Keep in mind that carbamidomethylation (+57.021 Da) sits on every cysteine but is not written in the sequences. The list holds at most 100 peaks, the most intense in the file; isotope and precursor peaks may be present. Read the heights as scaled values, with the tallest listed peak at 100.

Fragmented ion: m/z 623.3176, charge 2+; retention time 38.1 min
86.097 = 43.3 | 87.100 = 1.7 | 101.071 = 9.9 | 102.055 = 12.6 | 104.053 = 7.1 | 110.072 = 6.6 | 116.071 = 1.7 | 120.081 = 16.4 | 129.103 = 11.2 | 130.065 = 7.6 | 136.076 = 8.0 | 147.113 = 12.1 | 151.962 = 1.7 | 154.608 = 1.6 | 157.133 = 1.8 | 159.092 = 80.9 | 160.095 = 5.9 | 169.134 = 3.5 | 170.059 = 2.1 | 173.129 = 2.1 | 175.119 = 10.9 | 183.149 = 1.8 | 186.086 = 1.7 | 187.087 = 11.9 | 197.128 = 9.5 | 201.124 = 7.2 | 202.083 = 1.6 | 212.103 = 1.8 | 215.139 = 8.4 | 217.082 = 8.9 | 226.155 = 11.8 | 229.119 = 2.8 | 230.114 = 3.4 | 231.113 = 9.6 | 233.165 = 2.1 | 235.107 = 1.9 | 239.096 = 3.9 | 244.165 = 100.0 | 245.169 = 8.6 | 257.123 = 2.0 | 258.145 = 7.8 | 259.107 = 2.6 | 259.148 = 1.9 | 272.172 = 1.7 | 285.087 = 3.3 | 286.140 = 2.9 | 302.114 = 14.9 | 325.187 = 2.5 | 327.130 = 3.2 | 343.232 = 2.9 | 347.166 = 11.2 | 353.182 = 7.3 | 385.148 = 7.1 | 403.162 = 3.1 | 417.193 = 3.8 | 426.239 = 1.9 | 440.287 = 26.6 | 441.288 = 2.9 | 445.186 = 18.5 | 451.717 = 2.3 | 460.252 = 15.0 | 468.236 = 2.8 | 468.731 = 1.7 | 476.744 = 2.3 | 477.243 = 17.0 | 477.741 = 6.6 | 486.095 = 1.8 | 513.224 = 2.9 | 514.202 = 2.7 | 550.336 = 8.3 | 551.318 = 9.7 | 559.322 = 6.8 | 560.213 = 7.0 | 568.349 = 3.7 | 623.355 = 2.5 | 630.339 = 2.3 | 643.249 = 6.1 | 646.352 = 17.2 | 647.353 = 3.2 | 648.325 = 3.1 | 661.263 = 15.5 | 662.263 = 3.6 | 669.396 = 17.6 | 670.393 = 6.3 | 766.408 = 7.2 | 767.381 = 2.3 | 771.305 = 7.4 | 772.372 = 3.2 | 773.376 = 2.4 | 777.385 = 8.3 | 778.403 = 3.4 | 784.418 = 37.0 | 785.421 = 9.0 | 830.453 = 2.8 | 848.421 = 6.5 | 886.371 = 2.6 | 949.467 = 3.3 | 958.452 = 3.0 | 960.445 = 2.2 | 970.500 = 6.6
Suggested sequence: QFWDTQPVPK
Confidence in the match: secure
Modifications: none
Formula: C59H84N14O16
Theoretical neutral mass: 1244.6190 Da
Precursor error: +1.3 ppm
Intensity explained: 61%
Order not shown by the fragments: Q1-F2
Peak annotations: 101.071 [a1] | 120.081 [imm(F)] | 129.103 [y1-H2O] | 147.113 [y1] | 159.092 [imm(W)] | 160.095 [imm(W)+i] | 169.134 [int(PV-CO)] | 197.128 [int(PV)] | 212.103 [int(TQ-H2O)] | 217.082 [int(DT)] | 226.155 [y2-H2O] | 230.114 [int(TQ)] | 244.165 [y2] | 245.169 [y2+i] | 259.107 [b2-NH3] | 302.114 [int(WD)] | 325.187 [int(QPV)] | 343.232 [y3] | 385.148 [int(WDT-H2O)] | 403.162 [int(WDT)] | 440.287 [y4] | 441.288 [y4+i] | 445.186 [b3-NH3] | 476.744 [y8-H2O(2+)] | 477.243 [y8-NH3(2+)] | 477.741 [y8-NH3(2+)+i] | 551.318 [y5-NH3] | 560.213 [b4-NH3] | 568.349 [y5] | 661.263 [b5-NH3] | 662.263 [b5-NH3+i] | 669.396 [y6] | 670.393 [y6+i] | 766.408 [y7-H2O] | 784.418 [y7] | 785.421 [y7+i] | 886.371 [b7-NH3] | 970.500 [y8]

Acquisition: The sample was obtained from Homo sapiens. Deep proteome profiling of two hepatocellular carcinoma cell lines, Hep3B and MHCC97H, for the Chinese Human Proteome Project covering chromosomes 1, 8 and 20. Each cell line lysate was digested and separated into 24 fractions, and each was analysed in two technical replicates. Sample conditions: run type: fraction series; strain: Hep3B; material: cells; health: hepatocellular carcinoma; method: Q Exactive, data-dependent LC-MS/MS; fraction: fraction 5. Precursor fragmentation: HCD.